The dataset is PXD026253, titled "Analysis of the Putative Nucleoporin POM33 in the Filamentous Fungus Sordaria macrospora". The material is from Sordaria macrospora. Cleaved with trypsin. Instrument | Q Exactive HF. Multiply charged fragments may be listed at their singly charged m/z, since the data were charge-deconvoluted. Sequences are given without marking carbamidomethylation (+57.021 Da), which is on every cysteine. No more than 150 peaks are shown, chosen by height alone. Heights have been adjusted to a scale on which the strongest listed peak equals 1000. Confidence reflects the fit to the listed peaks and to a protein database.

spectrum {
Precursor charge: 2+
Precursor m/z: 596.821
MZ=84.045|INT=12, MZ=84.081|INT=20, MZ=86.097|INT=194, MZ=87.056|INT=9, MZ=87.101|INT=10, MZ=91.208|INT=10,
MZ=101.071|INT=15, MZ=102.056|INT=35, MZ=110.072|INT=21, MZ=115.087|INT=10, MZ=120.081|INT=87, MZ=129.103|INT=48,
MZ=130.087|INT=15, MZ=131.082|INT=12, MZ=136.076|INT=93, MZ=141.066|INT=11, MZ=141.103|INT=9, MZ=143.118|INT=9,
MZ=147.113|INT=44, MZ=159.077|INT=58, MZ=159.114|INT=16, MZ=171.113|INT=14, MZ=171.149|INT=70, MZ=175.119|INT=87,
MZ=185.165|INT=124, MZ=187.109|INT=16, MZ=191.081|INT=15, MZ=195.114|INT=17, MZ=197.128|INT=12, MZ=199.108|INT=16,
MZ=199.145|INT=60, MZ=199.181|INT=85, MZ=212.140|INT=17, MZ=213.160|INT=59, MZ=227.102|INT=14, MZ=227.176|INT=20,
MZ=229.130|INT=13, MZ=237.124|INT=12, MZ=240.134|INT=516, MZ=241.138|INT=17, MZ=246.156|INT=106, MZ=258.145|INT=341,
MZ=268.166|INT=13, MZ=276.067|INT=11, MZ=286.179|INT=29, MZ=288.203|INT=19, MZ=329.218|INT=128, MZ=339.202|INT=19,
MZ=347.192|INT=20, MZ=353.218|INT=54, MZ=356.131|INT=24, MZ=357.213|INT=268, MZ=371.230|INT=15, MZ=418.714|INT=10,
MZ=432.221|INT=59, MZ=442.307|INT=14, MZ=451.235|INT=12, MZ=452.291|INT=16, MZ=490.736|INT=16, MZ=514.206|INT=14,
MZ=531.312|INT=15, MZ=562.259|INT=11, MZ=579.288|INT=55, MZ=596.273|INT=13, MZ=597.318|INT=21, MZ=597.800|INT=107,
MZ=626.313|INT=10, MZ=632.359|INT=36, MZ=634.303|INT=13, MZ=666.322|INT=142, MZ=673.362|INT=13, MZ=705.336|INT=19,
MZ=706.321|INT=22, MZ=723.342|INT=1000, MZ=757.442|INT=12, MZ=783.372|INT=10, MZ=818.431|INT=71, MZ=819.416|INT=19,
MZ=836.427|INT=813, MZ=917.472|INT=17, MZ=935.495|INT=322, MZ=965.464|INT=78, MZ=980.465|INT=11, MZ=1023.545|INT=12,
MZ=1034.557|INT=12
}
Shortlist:
* ASVVIGSFGEAR	secure
PTMs: none
Chemical formula: C52H85N15O17
Intensity explained: 80%
Protein match: Ribophorin II C-terminal domain-containing protein (SMACR_02943, A0A8S8ZYU3)
Residues: 180-191
Order not fixed by the main ion series: A1-S2, G9-E10
Matched peaks: 84.045 imm E-H2O, 86.097 imm L/I, 87.101 imm L/I isotope, 102.056 imm E, 120.081 imm F, 131.082 a2, 141.066 b2-H2O, 143.118 internal IG-CO, 159.077 b2, 159.114 internal SV-CO, 171.113 internal IG, 171.149 internal VV-CO, 175.119 y1, 185.165 internal VI-CO, 187.109 internal SV, 199.145 internal VV, 213.160 internal VI, 229.130 y2-NH3, 240.134 b3-H2O, 241.138 b3-H2O isotope, 246.156 y2, 258.145 b3, 329.218 a4, 339.202 b4-H2O, 357.213 b4, 418.714 y8++, 432.221 y4, 452.291 b5-H2O, 562.259 y5-NH3, 579.288 y5, 666.322 y6, 705.336 y7-H2O, 706.321 y7-NH3, 723.342 y7, 836.427 y8, 935.495 y9, 1034.557 y10